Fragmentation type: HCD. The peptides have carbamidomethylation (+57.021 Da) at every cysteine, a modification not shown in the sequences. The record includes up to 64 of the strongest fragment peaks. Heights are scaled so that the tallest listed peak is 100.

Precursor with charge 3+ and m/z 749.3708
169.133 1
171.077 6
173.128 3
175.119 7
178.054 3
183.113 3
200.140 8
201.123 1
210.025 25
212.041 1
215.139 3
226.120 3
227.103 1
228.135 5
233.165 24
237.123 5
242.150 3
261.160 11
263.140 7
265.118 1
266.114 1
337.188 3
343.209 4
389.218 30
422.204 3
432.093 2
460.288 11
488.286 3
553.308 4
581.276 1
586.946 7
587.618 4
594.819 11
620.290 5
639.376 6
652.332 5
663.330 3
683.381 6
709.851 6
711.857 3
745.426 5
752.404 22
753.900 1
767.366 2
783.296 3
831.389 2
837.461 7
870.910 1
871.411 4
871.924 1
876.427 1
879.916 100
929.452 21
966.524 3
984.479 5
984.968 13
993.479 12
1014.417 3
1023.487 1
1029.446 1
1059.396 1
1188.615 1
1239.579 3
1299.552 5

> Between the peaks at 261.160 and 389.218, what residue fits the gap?
The gap comes to 128.058. The residue that fits is glutamine (Q), residue mass 128.059.

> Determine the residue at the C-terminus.
Arginine, written R.

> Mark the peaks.
y1 175.12, y4 460.29, y7 745.43, y11++ 594.82, y12++ 652.33, y13++ 709.85, y14++ 767.37, y15++ 831.39, y16++ 879.92, y17++ 929.45, y18++ 993.48, b2 261.16, b3 389.22, b4 488.29, y16-H2O++ 870.91, y16-NH3++ 871.41, y18-H2O++ 984.48, y18-NH3++ 984.97, a2 233.17, internal-QV-CO 200.14, internal-PQ 226.12, internal-QV 228.14, internal-IQ 242.15

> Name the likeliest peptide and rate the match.
* FIQVPQDDDARTDAVDSVVR 99%

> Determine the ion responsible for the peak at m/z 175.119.
Ion y1 is the peak at m/z 175.119: the last residue (R), charge 1+.

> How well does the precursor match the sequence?
m/z (calc) = 749.3731; error = -3.1 ppm.

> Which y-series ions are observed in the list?
y1, y4, y7, y11, y12, y13, y14, y15, y16, y17 and y18.

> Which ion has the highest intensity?
Identity of m/z 879.916: y16++ - the last 16 residues (PQDDDARTDAVDSVVR), charge 2+.